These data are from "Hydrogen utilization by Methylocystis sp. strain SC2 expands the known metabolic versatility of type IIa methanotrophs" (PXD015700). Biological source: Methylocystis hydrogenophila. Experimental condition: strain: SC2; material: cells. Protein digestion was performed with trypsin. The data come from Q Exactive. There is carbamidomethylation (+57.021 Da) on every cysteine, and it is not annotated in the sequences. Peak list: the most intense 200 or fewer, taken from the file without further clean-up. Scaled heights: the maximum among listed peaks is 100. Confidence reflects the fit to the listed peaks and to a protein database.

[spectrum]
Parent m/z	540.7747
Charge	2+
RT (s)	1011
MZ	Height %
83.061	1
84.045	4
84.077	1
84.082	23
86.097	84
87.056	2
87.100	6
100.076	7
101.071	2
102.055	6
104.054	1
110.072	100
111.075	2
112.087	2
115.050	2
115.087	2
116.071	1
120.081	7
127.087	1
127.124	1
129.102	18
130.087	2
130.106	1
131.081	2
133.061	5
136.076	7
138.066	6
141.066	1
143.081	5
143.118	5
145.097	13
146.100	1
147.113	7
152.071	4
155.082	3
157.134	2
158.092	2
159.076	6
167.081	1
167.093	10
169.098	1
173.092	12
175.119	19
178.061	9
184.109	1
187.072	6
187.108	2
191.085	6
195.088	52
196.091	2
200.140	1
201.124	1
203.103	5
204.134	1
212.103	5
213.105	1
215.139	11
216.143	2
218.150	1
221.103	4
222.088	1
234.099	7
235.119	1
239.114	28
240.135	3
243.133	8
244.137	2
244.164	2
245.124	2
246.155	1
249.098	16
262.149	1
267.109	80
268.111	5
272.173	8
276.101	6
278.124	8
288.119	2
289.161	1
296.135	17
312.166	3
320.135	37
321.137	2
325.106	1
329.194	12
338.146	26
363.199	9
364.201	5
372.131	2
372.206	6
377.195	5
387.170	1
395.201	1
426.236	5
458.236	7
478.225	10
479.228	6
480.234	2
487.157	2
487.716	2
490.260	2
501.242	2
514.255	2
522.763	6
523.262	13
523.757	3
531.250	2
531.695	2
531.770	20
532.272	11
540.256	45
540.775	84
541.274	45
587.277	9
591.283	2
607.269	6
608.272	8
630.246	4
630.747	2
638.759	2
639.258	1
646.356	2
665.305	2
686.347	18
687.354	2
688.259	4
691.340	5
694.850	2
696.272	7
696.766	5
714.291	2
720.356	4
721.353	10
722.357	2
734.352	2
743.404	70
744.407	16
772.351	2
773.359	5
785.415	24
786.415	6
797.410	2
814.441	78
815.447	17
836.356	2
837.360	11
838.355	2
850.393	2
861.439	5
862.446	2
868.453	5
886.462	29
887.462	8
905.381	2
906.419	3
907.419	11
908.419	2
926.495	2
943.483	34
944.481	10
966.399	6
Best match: HEAPGIEATR
Confidence in the match: confident, 99%
Calculated monoisotopic mass: 1079.5360 Da
Precursor error: -1.0 ppm
Bond coverage: 6 of 9
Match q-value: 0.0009
Matched peaks: y1 175.119 | y6 646.356 | y7 743.404 | y7²⁺ 372.206 | y8 814.441 | y9 943.483 | b2 267.109 | b3 338.146 | b7 734.352 | y1-NH3 158.092 | y3-H2O 329.194 | y4-H2O 458.236 | y7-H2O²⁺ 363.199 | y8-NH3 797.410 | b2-H2O 249.098 | b3-H2O 320.135 | a2 239.114 | parent-H2O²⁺ 531.770 | parent²⁺ 540.775 | int(PG-CO) 127.087 | int(AT-CO) 145.097 | int(PG) 155.082 | int(AP) 169.098 | int(AT) 173.092 | int(IE-CO) 215.139 | int(IE) 243.133 | imm E-H2O 84.045 | imm L/I 86.097 | imm E 102.055 | imm H 110.072 | imm R-NH3 112.087 | imm L/I M+1 87.100 | imm H M+1 111.075 | int(AT-CO) M+1 146.100 | int(IE-CO) M+1 216.143 | int(IE) M+1 244.137 | b2 M+1 268.111 | b3-H2O M+1 321.137 | parent-H2O²⁺ M+1 532.272 | parent²⁺ M+1 541.274 | y7 M+1 744.407 | y8 M+1 815.447 | y9 M+1 944.481